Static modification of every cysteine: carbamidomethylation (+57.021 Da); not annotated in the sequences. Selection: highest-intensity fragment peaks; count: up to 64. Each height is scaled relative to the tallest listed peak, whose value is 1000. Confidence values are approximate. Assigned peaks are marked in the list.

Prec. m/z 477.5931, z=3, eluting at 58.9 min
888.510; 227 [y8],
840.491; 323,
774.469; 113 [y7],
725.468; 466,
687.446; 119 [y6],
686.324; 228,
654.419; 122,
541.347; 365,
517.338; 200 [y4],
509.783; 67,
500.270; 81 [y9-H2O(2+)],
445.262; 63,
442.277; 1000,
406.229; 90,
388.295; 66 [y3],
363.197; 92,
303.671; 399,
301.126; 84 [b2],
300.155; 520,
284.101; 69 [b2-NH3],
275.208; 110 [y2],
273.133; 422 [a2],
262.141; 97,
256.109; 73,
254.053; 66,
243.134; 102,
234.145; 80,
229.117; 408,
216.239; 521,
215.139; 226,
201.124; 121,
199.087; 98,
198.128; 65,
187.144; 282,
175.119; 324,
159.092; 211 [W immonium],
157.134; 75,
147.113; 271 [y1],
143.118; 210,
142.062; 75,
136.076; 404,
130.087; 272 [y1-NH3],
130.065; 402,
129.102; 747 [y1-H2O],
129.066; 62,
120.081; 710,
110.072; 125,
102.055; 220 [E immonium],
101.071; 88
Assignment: NWLENSGLELKK (confidence 0.99)
Modified residues: none
Chemical formula: C64H103N17O20
From protein: Arsenate reductase family protein (IGS65_000510, A0AAX1K2Y7)
Observed mass: 1429.757 Da
Residues the ladder does not order: N1-W2, L3-E4, G7-L8

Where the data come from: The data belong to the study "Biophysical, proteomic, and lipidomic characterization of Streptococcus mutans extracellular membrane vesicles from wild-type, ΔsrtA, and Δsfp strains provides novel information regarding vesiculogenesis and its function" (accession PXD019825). Taxonomy: Streptococcus mutans serotype C. Experimental condition: material: cytoplasmic membrane; medium: Terleckyj defined medium; genotype: wild type. Digested with trypsin. The peptides were measured on Q Exactive HF.